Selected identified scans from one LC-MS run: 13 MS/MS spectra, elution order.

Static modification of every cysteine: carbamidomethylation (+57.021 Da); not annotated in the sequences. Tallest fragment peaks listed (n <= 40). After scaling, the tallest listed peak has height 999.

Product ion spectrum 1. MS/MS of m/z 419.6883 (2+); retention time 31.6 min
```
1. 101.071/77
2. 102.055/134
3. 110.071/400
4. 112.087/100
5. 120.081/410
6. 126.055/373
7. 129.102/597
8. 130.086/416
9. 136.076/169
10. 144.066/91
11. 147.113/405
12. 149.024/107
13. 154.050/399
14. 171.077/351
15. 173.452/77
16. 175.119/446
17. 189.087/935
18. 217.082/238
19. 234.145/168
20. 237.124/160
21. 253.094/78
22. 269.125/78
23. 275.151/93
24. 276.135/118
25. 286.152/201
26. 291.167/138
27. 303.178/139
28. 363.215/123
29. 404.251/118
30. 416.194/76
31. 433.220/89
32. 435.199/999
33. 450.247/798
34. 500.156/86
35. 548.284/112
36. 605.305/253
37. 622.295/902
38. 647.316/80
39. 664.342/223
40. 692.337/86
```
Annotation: {"101.071": "immonium Q", "102.055": "immonium E", "112.087": "immonium R-NH3", "120.081": "immonium F", "175.119": "y1", "189.087": "a2", "217.082": "b2", "286.152": "y2-NH3", "303.178": "y2", "433.220": "y3-NH3", "450.247": "y3", "622.295": "y5"}
Suggested sequence: SEGDFQR, 99%
Share of listed intensity explained: 41%
Neutral mass: 837.362 Da
Order not fixed by the main ion series: S1-E2, G3-D4
Looks chimeric with: RYDIGSK [z=2] - y1 147.113, y2 234.145, y3 291.167, y4 404.251, b3 435.199, b4 548.284, b5 605.305, b6 692.337

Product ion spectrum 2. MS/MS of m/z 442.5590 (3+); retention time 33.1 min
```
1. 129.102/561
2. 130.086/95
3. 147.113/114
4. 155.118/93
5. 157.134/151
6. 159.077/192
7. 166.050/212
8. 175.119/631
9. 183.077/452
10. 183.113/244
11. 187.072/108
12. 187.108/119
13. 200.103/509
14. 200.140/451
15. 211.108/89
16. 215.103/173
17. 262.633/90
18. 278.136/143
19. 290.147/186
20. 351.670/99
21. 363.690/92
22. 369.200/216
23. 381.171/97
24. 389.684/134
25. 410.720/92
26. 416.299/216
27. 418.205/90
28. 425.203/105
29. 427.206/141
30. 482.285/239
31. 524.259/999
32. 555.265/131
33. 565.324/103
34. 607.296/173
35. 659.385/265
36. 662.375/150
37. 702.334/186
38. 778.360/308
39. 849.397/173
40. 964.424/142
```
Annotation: {"175.119": "y1", "363.690": "y6^2+", "369.200": "y3", "482.285": "y4", "565.324": "y5-CH4SO", "662.375": "y6-CH4SO"}
Suggested sequence: LKDENPM(+15.99)LGHR, 90%
Share of listed intensity explained: 16%
Neutral mass: 1324.655 Da
Order not fixed by the main ion series: L1-N5, P6-M7, G9-H10

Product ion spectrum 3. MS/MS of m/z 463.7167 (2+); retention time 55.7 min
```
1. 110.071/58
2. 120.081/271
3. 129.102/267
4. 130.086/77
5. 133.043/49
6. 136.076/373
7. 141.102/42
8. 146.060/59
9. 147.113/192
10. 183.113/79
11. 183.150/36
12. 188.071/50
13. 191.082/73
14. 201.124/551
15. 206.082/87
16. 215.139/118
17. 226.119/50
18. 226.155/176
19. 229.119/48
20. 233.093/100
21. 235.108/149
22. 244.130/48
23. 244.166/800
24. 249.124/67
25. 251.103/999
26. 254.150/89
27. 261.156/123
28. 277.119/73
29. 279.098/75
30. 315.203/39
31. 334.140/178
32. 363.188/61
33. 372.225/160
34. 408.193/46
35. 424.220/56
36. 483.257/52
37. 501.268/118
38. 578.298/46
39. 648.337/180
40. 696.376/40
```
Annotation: {"120.081": "immonium F", "129.102": "y1-H2O", "130.086": "y1-NH3", "136.076": "immonium Y", "147.113": "y1", "226.119": "GAP internal", "226.155": "y2-H2O", "244.166": "y2", "249.124": "FE-CO internal", "251.103": "a2", "277.119": "FE internal", "279.098": "b2", "315.203": "y3", "334.140": "FEG internal", "372.225": "y4", "483.257": "y5-H2O", "501.268": "y5", "648.337": "y6"}
Suggested sequence: DYFEGAPK, 99%
Share of listed intensity explained: 67%
Neutral mass: 925.419 Da
Order not fixed by the main ion series: D1-Y2

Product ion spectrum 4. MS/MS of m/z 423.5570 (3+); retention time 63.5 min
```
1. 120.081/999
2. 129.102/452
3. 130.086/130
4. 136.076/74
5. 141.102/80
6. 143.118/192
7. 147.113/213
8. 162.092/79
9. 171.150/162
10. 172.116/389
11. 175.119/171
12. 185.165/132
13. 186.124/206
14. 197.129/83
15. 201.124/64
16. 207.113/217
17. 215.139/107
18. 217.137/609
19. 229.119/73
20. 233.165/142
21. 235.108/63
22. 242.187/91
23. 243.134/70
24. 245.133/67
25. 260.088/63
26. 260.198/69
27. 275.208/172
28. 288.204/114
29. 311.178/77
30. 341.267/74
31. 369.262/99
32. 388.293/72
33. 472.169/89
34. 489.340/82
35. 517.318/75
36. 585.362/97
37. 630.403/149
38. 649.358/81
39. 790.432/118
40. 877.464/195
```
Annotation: {"120.081": "immonium F", "129.102": "y1-H2O", "130.086": "y1-NH3", "147.113": "y1", "197.129": "TL-H2O internal", "207.113": "FS-CO internal", "215.139": "TL internal", "217.137": "a2", "235.108": "FS internal", "242.187": "LK internal", "245.133": "b2", "260.088": "SGD internal", "275.208": "y2", "388.293": "y3", "489.340": "y4", "790.432": "y7", "877.464": "y8"}
Suggested sequence: MLFSGDETLKK, 99%
Share of listed intensity explained: 58%
Neutral mass: 1267.649 Da
Order not fixed by the main ion series: M1-L2, G5-E7

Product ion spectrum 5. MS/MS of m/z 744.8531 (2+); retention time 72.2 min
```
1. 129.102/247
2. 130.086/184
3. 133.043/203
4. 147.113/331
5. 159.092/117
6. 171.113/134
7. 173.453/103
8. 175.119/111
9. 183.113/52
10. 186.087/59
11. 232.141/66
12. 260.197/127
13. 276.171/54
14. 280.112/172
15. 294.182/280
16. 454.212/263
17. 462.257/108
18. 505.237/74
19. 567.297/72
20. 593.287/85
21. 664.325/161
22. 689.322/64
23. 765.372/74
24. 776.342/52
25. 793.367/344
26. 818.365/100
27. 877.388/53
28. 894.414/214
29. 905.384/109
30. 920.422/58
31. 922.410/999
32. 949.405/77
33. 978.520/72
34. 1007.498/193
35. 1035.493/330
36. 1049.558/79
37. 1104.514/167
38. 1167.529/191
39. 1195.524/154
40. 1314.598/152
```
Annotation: {"129.102": "y1-H2O", "130.086": "y1-NH3", "133.043": "immonium C(cam)", "147.113": "y1", "276.171": "y2-H2O", "294.182": "y2", "454.212": "y3", "567.297": "y4", "593.287": "b4", "664.325": "b5", "765.372": "a6", "776.342": "b6-NH3", "793.367": "b6", "894.414": "a7", "905.384": "b7-NH3", "922.410": "b7", "1007.498": "a8", "1035.493": "b8", "1167.529": "a9", "1195.524": "b9", "1314.598": "y10-H2O"}
Suggested sequence: RCIYAEEICFK, 99%
Share of listed intensity explained: 72%
Neutral mass: 1487.692 Da
Order not fixed by the main ion series: R1-Y4

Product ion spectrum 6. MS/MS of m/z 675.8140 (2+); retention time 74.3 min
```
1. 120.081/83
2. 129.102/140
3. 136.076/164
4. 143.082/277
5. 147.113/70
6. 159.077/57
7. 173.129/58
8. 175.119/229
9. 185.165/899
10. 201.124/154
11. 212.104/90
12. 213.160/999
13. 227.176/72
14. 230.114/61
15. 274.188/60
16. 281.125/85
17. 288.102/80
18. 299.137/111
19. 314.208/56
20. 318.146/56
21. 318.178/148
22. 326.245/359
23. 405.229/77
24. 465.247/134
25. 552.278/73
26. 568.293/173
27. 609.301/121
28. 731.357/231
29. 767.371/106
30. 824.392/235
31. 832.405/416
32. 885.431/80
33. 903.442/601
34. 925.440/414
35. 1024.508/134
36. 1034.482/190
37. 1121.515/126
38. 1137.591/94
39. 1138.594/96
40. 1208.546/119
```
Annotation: {"136.076": "immonium Y", "143.082": "b2", "175.119": "y1", "212.104": "b3-H2O", "230.114": "b3", "274.188": "y2", "299.137": "b4-H2O", "405.229": "y3", "568.293": "y4", "731.357": "y5", "832.405": "y6", "885.431": "y7-H2O", "903.442": "y7", "1034.482": "y8", "1121.515": "y9", "1208.546": "y10"}
Suggested sequence: AASSMATYYMVR, 99%
Share of listed intensity explained: 39%
Neutral mass: 1349.613 Da
Order not fixed by the main ion series: none

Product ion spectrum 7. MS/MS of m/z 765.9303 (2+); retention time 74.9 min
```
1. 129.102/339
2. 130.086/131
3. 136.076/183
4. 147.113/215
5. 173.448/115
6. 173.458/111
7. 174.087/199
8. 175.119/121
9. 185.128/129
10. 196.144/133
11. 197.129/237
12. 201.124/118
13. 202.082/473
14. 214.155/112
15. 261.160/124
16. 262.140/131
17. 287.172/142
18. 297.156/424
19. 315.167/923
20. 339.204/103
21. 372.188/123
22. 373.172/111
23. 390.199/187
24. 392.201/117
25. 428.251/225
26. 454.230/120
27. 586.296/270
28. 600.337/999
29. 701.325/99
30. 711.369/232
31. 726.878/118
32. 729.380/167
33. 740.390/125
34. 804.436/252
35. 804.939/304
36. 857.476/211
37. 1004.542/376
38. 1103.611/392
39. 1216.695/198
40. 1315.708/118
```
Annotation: {"129.102": "y1-H2O", "130.086": "y1-NH3", "147.113": "y1", "174.087": "a2", "201.124": "SI internal", "202.082": "b2", "262.140": "y2", "287.172": "a3", "297.156": "b3-H2O", "315.167": "b3", "339.204": "PIQ internal", "372.188": "y3-H2O", "373.172": "y3-NH3", "390.199": "y3", "428.251": "b4", "454.230": "PIQD internal", "600.337": "y5", "711.369": "y6-H2O", "729.380": "y6", "857.476": "y7", "1004.542": "y8", "1103.611": "y9", "1216.695": "y10"}
Suggested sequence: NSIIVFKEPIQDK, 99%
Share of listed intensity explained: 71%
Neutral mass: 1529.846 Da
Order not fixed by the main ion series: N1-S2, P9-I10

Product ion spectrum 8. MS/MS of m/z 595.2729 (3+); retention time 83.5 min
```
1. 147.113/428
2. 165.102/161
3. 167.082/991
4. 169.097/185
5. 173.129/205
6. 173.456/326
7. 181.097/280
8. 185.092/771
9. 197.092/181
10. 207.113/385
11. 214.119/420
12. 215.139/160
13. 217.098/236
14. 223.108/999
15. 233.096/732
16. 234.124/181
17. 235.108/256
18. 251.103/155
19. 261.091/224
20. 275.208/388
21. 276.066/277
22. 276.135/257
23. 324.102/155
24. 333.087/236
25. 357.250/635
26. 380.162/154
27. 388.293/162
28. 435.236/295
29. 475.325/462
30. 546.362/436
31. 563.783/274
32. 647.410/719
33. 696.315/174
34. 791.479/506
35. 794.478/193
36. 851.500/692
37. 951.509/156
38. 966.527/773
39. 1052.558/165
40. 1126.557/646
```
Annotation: {"147.113": "y1", "207.113": "FS-CO internal", "217.098": "FS-H2O internal", "223.108": "SY-CO internal", "233.096": "a2", "235.108": "FS internal", "251.103": "SY internal", "261.091": "b2", "275.208": "y2", "276.066": "CD internal", "324.102": "YC internal", "333.087": "CDG internal", "380.162": "a3", "388.293": "y3", "475.325": "y4", "546.362": "y5", "563.783": "y10^2+", "647.410": "y6", "794.478": "y7", "851.500": "y8", "966.527": "y9", "1126.557": "y10"}
Suggested sequence: EMFSYCDGFTASLKK, 99%
Share of listed intensity explained: 60%
Neutral mass: 1782.797 Da
Order not fixed by the main ion series: E1-M2, F3-Y5
Looks chimeric with: VNFQELTCPTHVPLK [z=3] - b2 214.119, y3 357.250, y7 791.479, y8 951.509, y9 1052.558

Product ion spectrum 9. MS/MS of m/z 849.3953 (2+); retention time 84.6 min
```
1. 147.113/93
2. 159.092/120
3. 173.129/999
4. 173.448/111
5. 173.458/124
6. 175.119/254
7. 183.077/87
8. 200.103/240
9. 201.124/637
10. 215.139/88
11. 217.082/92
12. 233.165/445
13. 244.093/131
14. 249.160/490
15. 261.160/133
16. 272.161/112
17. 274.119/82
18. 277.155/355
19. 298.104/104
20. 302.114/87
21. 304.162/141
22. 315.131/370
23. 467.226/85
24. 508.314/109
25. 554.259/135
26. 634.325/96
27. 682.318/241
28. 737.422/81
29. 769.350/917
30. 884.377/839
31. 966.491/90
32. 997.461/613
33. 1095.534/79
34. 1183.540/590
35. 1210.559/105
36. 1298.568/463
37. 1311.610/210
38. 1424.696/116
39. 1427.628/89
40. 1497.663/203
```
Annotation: {"159.092": "immonium W", "173.129": "a2", "175.119": "y1", "200.103": "AQ internal", "201.124": "b2", "244.093": "QD internal", "272.161": "b3", "274.119": "DW-CO internal", "302.114": "DW internal", "304.162": "y2", "315.131": "AQD internal", "467.226": "y3", "554.259": "y4", "682.318": "y6", "769.350": "y7", "884.377": "y8", "997.461": "y9", "1183.540": "y10", "1298.568": "y11", "1497.663": "y13"}
Suggested sequence: TVAQDWLDSGASYER, 99%
Share of listed intensity explained: 70%
Neutral mass: 1696.776 Da
Order not fixed by the main ion series: T1-V2, G10-A11

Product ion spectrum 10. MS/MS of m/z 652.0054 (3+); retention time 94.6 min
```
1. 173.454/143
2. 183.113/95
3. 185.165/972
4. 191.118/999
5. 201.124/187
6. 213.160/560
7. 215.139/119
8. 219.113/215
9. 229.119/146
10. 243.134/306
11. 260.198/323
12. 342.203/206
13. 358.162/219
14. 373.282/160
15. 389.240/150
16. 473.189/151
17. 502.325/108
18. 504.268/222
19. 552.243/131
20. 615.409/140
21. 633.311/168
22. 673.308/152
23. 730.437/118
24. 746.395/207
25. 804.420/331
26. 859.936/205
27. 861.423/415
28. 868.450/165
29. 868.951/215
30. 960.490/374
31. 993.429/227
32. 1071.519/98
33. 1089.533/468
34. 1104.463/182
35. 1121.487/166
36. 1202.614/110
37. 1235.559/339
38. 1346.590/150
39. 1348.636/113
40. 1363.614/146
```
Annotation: {"191.118": "a2", "219.113": "b2", "260.198": "y2", "358.162": "DLE internal", "373.282": "y3", "502.325": "y4", "615.409": "y5", "730.437": "y6", "804.420": "y14^2+", "859.936": "y15-NH3^2+", "868.450": "y15^2+", "868.951": "y15^2+ M+1"}
Suggested sequence: AFQGTERETGFDLELLK, 90%
Share of listed intensity explained: 32%
Neutral mass: 1952.994 Da
Order not fixed by the main ion series: A1-F2, G4-F11, L16-K17
Looks chimeric with: VLEVDLEDLEK [z=2] - b2 213.160, b3 342.203, y3 389.240, y4 504.268, y5 633.311, y6 746.395, y7 861.423, y8 960.490, y9 1089.533, y10 1202.614

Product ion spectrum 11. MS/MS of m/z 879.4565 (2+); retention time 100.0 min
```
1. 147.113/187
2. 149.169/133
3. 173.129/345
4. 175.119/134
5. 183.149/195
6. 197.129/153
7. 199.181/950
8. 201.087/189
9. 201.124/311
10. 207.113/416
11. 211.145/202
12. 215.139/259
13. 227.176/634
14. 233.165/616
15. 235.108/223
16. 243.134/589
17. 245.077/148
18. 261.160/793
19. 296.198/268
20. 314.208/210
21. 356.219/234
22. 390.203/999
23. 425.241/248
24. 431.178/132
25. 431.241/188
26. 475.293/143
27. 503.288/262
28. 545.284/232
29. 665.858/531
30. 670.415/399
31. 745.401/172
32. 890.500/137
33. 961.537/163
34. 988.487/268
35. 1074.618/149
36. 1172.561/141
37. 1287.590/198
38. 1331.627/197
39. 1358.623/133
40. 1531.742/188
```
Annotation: {"147.113": "y1", "199.181": "a2", "227.176": "b2", "296.198": "b3-H2O", "314.208": "b3", "431.178": "SIDD internal", "431.241": "y3", "545.284": "y4", "745.401": "y6", "988.487": "y8", "1331.627": "y11", "1531.742": "y13"}
Suggested sequence: IISIDDINETVNHFK, 99%
Share of listed intensity explained: 30%
Neutral mass: 1756.898 Da
Order not fixed by the main ion series: D5-I7, N8-E9, T10-V11, H13-F14

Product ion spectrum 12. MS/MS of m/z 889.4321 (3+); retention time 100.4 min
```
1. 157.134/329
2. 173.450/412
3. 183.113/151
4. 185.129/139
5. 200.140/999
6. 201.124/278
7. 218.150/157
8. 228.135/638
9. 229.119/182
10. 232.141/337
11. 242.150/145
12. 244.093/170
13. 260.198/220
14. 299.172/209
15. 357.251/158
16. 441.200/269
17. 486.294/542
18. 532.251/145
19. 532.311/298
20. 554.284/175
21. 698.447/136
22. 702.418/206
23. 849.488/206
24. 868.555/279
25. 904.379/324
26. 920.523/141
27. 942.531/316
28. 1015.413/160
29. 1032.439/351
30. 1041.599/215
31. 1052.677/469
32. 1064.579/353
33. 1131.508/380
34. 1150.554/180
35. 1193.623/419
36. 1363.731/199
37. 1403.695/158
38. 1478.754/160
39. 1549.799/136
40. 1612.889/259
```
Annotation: {"200.140": "a3", "228.135": "b3", "232.141": "y2", "242.150": "GIA internal", "244.093": "ADG internal", "532.251": "y5", "904.379": "y8", "1015.413": "y9-NH3", "1032.439": "y9", "1131.508": "y10", "1150.554": "b12", "1403.695": "b15-H2O"}
Suggested sequence: GGLSEAQHGIAELGTIVQEQDNADGR selected as M+1, 90%
Share of listed intensity explained: 36%
Neutral mass: 2665.274 Da (M+1 peak)
Order not fixed by the main ion series: G1-L3, S4-E12, L13-I16, E19-D21, N22-D24, G25-R26

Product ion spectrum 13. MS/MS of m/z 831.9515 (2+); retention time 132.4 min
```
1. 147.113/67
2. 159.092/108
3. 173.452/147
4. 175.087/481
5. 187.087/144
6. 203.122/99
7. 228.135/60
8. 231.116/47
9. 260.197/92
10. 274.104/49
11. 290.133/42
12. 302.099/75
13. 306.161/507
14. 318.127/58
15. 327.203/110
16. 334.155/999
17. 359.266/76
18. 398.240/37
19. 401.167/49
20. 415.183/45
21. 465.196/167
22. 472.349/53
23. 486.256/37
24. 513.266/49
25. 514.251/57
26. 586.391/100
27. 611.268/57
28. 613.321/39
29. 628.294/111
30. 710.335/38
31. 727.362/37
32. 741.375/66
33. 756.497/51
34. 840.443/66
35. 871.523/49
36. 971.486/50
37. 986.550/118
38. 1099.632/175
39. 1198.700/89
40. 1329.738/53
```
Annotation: {"147.113": "y1", "159.092": "immonium W", "203.122": "MV-CO internal", "228.135": "NL internal", "231.116": "MV internal", "260.197": "y2", "290.133": "WM-CO internal", "302.099": "DDA internal", "306.161": "a2", "318.127": "WM internal", "327.203": "VNL internal", "334.155": "b2", "359.266": "y3", "398.240": "AVNL internal", "401.167": "DDAV internal", "415.183": "LDDA internal", "465.196": "b3", "472.349": "y4", "586.391": "y5", "756.497": "y7", "871.523": "y8", "986.550": "y9", "1099.632": "y10", "1198.700": "y11", "1329.738": "y12"}
Suggested sequence: FWMVLDDAVNLVLK, 99%
Share of listed intensity explained: 70%
Neutral mass: 1661.888 Da
Order not fixed by the main ion series: F1-W2, A8-V9

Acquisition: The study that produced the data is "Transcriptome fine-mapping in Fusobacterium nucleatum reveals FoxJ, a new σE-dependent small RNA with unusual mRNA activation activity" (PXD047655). Organism of origin: Fusobacterium nucleatum subsp. nucleatum ATCC 23726. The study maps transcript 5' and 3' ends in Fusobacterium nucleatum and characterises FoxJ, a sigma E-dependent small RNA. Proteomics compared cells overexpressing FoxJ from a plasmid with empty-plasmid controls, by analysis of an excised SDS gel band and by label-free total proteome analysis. Proteins were digested with trypsin. How were the spectra acquired? On Orbitrap Fusion, using HCD.